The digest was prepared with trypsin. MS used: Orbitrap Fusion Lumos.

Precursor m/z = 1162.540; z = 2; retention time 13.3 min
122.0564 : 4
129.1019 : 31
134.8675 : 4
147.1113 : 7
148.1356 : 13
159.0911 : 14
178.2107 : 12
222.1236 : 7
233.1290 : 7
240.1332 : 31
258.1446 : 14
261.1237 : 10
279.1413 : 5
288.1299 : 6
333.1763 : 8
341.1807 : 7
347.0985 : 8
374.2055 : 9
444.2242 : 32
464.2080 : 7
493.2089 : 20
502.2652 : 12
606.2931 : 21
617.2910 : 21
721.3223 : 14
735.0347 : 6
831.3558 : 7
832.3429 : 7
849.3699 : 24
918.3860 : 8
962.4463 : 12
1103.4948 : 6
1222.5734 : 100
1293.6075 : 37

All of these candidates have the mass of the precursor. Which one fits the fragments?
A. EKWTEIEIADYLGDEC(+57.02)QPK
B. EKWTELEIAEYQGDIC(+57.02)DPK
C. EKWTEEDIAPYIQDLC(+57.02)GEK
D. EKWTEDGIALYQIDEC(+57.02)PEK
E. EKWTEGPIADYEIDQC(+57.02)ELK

Option C, EKWTEEDIAPYIQDLC(+57.02)GEK. Counting the matched b and y ions gives 3 for A, 3 for B, 12 for C, 3 for D and 3 for E.

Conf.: 99%
Marked peaks: 147.11 = y(1) | 333.18 = y(3) | 493.21 = y(4) | 606.29 = y(5) | 721.32 = y(6) | 849.37 = y(7) | 962.45 = y(8) | 1222.57 = y(10) | 1293.61 = y(11) | 258.14 = b(2) | 444.22 = b(3) | 918.39 = b(7) | 129.10 = y(1)-H2O | 831.36 = y(7)-H2O | 832.34 = y(7)-NH3 | 240.13 = b(2)-H2O | 233.13 = internal PY-CO | 261.12 = internal PY | 347.10 = internal C(+57.02)GE | 374.21 = internal PYI | 502.27 = internal PYIQ | 617.29 = internal PYIQD | 159.09 = imm. W